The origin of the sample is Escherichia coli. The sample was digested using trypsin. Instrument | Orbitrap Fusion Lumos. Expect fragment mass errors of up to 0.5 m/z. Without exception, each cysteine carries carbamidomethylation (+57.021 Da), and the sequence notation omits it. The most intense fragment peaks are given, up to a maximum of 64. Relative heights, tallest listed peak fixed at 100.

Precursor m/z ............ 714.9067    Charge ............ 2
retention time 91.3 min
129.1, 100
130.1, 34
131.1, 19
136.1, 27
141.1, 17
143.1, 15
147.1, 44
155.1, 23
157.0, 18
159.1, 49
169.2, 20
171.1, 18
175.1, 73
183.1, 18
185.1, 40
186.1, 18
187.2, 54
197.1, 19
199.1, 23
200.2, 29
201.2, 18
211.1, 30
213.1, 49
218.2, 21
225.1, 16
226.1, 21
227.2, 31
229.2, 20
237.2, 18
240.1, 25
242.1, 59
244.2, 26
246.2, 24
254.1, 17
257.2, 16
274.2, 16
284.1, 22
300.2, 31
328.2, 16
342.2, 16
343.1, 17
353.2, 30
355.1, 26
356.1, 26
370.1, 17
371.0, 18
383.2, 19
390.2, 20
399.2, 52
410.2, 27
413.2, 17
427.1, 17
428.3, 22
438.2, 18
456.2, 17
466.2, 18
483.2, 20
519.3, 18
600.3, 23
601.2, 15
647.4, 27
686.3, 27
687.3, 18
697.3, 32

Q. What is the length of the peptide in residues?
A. Length: 13 residues.

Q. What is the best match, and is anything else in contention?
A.
- GELQQLIKETAAK - 0.99

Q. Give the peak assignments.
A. 129.1 is y1-H2O, 147.1 is y1, 159.1 is a2, 169.2 is b2-H2O, 187.2 is b2, 200.2 is y2-H2O, 218.2 is y2, 300.2 is b3, 390.2 is y4, 410.2 is b4-H2O, 428.3 is b4, 519.3 is y5, 647.4 is y6

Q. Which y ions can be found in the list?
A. y1, y2, y4, y5 and y6.

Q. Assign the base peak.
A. The signal at m/z 129.1 is annotated y1-H2O: the last residue (K), charge 1+ after loss of water.

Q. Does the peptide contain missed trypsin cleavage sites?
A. The sequence shows 1: after K8.